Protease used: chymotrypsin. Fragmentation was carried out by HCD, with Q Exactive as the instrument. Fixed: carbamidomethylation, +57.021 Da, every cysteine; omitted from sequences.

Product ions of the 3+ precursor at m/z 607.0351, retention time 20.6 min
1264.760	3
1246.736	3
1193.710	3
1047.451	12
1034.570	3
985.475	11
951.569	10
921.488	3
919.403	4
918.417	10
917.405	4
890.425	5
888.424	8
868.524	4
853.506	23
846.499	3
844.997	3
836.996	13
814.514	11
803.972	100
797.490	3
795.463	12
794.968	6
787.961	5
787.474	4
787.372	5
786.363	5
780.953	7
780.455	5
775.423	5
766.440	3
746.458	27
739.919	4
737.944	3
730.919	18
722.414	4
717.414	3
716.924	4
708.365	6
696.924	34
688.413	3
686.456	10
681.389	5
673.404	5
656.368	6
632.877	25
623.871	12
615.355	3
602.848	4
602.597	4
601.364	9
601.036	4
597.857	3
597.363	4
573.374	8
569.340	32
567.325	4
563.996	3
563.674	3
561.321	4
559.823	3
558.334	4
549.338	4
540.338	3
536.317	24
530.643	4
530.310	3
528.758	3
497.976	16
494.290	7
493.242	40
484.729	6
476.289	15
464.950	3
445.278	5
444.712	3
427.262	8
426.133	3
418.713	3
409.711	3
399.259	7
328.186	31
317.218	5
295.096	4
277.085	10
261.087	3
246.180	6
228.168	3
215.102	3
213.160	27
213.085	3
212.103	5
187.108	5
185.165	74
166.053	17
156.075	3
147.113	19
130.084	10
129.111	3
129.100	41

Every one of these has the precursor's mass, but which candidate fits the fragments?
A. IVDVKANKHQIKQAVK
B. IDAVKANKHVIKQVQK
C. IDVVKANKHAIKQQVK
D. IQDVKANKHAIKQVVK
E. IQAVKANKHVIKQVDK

Answer: A

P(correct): 99%
Fragment ions:
ion	m/z
y1-H2O	129.100
y1-NH3	130.084
y1	147.113
a2	185.165
VD-CO internal	187.108
b2	213.160
VD internal	215.102
y2	246.180
y3	317.218
b3	328.186
y4	445.278
y8^2+	476.289
b9-H2O^2+	494.290
y13^3+	497.976
y14^3+	536.317
y9^2+	540.338
b10^2+	567.325
y15^3+	569.340
y5	573.374
y10^2+	597.363
prec-H2O^3+	601.036
prec-NH3^3+	601.364
b11-NH3^2+	615.355
b11^2+	623.871
y11^2+	632.877
y6	686.456
y12-NH3^2+	688.413
y12^2+	696.924
b7-H2O	722.414
y13-NH3^2+	737.944
y13^2+	746.458
y14-H2O^2+	794.968
y14-NH3^2+	795.463
y7-NH3	797.490
y14^2+	803.972
y7	814.514
b15^2+	836.996
y15-NH3^2+	844.997
y15^2+	853.506
b8	868.524
y8	951.569
y10	1193.710
b11	1246.736